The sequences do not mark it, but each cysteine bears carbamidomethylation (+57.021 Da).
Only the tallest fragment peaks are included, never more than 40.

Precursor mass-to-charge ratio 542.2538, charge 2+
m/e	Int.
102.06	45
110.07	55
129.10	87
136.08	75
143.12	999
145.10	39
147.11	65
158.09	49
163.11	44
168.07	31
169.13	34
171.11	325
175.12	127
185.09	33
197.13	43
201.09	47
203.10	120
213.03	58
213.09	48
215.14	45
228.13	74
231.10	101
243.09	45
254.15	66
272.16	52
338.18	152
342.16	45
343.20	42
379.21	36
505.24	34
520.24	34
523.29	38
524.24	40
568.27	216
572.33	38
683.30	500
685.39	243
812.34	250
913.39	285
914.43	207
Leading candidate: GLTEDTEYR
Match confidence: near certain
Runners-up: -
Calculated monoisotopic mass: 1082.4880 Da; Bond coverage: 6 of 8; Taxon: Danio rerio; Observed mass: 1082.493 Da; Residues the ladder does not order: G1-L2, T6-E7
Peak assignments: immonium E 102.06; immonium Y 136.08; a2 143.12; y1-NH3 158.09; b2 171.11; y1 175.12; int(LT-H2O) 197.13; int(TE-CO) 203.10; int(TE-H2O) 213.09; int(LT) 215.14; int(TE) 231.10; b3-H2O 254.15; b3 272.16; y2 338.18; y4 568.27; y5 683.30; y6 812.34; y7 913.39

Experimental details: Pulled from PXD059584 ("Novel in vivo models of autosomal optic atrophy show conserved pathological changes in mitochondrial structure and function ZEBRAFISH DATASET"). The sample is from Danio rerio. The sample: material: larval heads. Cleavage enzyme: trypsin. Spectra were acquired on Q Exactive. Note that fragments of known charge are reported as if singly charged.